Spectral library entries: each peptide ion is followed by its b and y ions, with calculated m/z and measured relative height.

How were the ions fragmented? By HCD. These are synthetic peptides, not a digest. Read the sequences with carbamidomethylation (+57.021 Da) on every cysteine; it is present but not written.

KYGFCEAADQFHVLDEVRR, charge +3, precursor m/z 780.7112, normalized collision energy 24
175.119 : 50 "y(1)"
292.166 : 25 "b(2)"
649.852 : 50 "y(10)^2"
778.402 : 25 "y(13)^2"
922.939 : 50 "y(15)^2"
1024.984 : 100 "y(17)^2"
1106.516 : 100 "y(18)^2"

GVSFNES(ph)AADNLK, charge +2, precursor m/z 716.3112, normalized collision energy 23
147.113 : 25 "y(1)"
157.097 : 19 "b(2)"
244.129 : 24 "b(3)"
260.197 : 18 "y(2)"
374.240 : 18 "y(3)"
391.198 : 7 "b(4)"
489.267 : 28 "y(4)"
505.241 : 13 "b(5)"
521.216 : 20 "y(9)^2"
560.304 : 25 "y(5)"
631.341 : 19 "y(6)"
634.283 : 9 "b(6)"
638.266 : 100 "y(11)^2"
798.339 : 40 "y(7)"
927.382 : 19 "y(8)"
1041.425 : 59 "y(9)"
1188.493 : 19 "y(10)"
1275.525 : 27 "y(11)"

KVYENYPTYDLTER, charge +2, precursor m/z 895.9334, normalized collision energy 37
175.119 : 26 "y(1)"
228.171 : 8 "b(2)"
304.162 : 5 "y(2)"
391.234 : 7 "b(3)"
405.209 : 8 "y(3)"
497.746 : 2 "y(8)^2"
518.293 : 64 "y(4)"
520.277 : 5 "b(4)"
633.320 : 11 "y(5)"
634.320 : 4 "b(5)"
796.384 : 9 "y(6)"
797.383 : 7 "b(6)"
897.431 : 9 "y(7)"
994.484 : 100 "y(8)"
995.483 : 56 "b(8)"
1157.547 : 21 "y(9)"
1158.547 : 15 "b(9)"
1271.590 : 24 "y(10)"
1400.633 : 14 "y(11)"
1563.696 : 21 "y(12)"
1662.765 : 7 "y(13)"

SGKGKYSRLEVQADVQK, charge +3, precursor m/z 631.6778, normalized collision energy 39
137.081 : 3 "b(3)^2"
145.061 : 11 "b(2)"
147.113 : 75 "y(1)"
273.156 : 17 "b(3)"
275.171 : 27 "y(2)"
330.177 : 28 "b(4)"
374.240 : 34 "y(3)"
432.738 : 4 "b(8)^2"
458.272 : 10 "b(5)"
489.267 : 15 "y(4)"
553.801 : 43 "b(10)^2"
560.304 : 10 "y(5)"
593.333 : 4 "y(10)^2"
603.336 : 45 "b(11)^2"
621.336 : 8 "b(6)"
636.849 : 7 "y(11)^2"
667.365 : 39 "b(12)^2"
688.362 : 28 "y(6)"
702.883 : 19 "b(13)^2"
708.367 : 6 "b(7)"
718.381 : 9 "y(12)^2"
760.397 : 100 "b(14)^2"
787.431 : 7 "y(7)"
809.931 : 7 "b(15)^2"
810.939 : 24 "y(14)^2"
864.469 : 3 "b(8)"
916.473 : 3 "y(8)"
1106.595 : 15 "b(10)"
1205.664 : 9 "b(11)"
1519.786 : 14 "b(14)"

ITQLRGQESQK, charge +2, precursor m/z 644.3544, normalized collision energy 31
147.113 : 66 "y(1)"
215.139 : 29 "b(2)"
275.171 : 20 "y(2)"
343.198 : 11 "b(3)"
362.203 : 54 "y(3)"
456.282 : 3 "b(4)"
463.756 : 3 "b(8)^2"
491.246 : 10 "y(4)"
507.272 : 9 "b(9)^2"
537.289 : 34 "y(9)^2"
571.302 : 3 "b(10)^2"
587.812 : 100 "y(10)^2"
612.383 : 25 "b(5)"
669.404 : 2 "b(6)"
676.326 : 24 "y(6)"
797.463 : 30 "b(7)"
832.427 : 16 "y(7)"
926.505 : 93 "b(8)"
945.511 : 22 "y(8)"
1013.537 : 68 "b(9)"
1073.570 : 32 "y(9)"
1141.596 : 76 "b(10)"
1174.617 : 16 "y(10)"

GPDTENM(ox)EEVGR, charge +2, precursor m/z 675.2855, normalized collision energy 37
155.081 : 82 "b(2)"
175.119 : 27 "y(1)"
232.140 : 79 "y(2)"
270.108 : 100 "b(3)"
331.209 : 71 "y(3)"
371.156 : 21 "b(4)"
460.251 : 52 "y(4)"
500.199 : 6 "b(5)"
589.294 : 64 "y(5)"
646.775 : 6 "y(11)^2"
736.329 : 27 "y(6)"
850.372 : 49 "y(7)"
979.415 : 29 "y(8)"
1080.463 : 25 "y(9)"
1195.490 : 23 "y(10)"

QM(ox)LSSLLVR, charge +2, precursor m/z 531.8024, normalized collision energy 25
175.119 : 25 "y(1)"
274.187 : 26 "y(2)"
276.101 : 21 "b(2)"
387.271 : 34 "y(3)"
389.185 : 5 "b(3)"
394.255 : 7 "y(7)^2"
467.773 : 6 "y(8)^2"
500.355 : 26 "y(4)"
587.388 : 56 "y(5)"
674.420 : 100 "y(6)"
787.504 : 81 "y(7)"
934.539 : 4 "y(8)"

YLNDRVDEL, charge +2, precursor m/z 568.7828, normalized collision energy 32
132.102 : 8 "y(1)"
277.155 : 10 "b(2)"
631.341 : 7 "y(5)"
662.326 : 6 "b(5)"
746.368 : 11 "y(6)"
860.411 : 100 "y(7)"
876.421 : 15 "b(7)"
973.495 : 30 "y(8)"
1005.464 : 12 "b(8)"

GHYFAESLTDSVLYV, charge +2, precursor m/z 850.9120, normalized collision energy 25
195.088 : 2 "b(2)"
281.150 : 100 "y(2)"
358.151 : 4 "b(3)"
394.234 : 14 "y(3)"
453.211 : 2 "b(8)^2"
503.735 : 3 "b(9)^2"
505.219 : 4 "b(4)"
561.249 : 8 "b(10)^2"
576.257 : 6 "b(5)"
604.765 : 27 "b(11)^2"
654.299 : 20 "b(12)^2"
705.299 : 13 "b(6)"
710.841 : 32 "b(13)^2"
792.372 : 15 "b(14)^2"
905.415 : 12 "b(8)"
1006.463 : 8 "b(9)"
1121.490 : 8 "b(10)"
1208.522 : 16 "b(11)"
1307.590 : 36 "b(12)"
1420.674 : 55 "b(13)"

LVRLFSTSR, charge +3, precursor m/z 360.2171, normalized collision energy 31
175.119 : 18 "y(1)"
185.134 : 3 "b(3)^2"
213.160 : 2 "b(2)"
262.151 : 15 "y(2)"
363.199 : 21 "y(3)"
369.261 : 23 "b(3)"
433.746 : 35 "y(7)^2"
450.231 : 42 "y(4)"
482.345 : 10 "b(4)"
483.280 : 100 "y(8)^2"
597.299 : 10 "y(5)"
629.413 : 4 "b(5)"
710.383 : 12 "y(6)"

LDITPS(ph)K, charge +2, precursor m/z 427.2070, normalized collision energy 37
147.113 : 87 "y(1)"
229.118 : 100 "b(2)"
411.164 : 13 "y(3)"
512.212 : 13 "y(4)"

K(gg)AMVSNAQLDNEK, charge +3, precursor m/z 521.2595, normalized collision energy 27
147.113 : 5 "y(1)"
272.649 : 1 "b(4)^2"
276.155 : 3 "y(2)"
309.658 : 4 "y(5)^2"
314.182 : 9 "b(2)"
316.165 : 3 "b(5)^2"
373.187 : 6 "b(6)^2"
373.688 : 7 "y(6)^2"
390.198 : 11 "y(3)"
408.705 : 25 "b(7)^2"
409.206 : 11 "y(7)^2"
445.223 : 27 "b(3)"
505.225 : 45 "y(4)"
529.277 : 2 "b(9)^2"
544.291 : 30 "b(4)"
618.309 : 100 "y(5)"
631.323 : 18 "b(5)"
745.366 : 45 "b(6)"
746.368 : 56 "y(6)"
816.403 : 21 "b(7)"
817.405 : 22 "y(7)"
931.448 : 3 "y(8)"
944.462 : 8 "b(8)"
1018.480 : 3 "y(9)"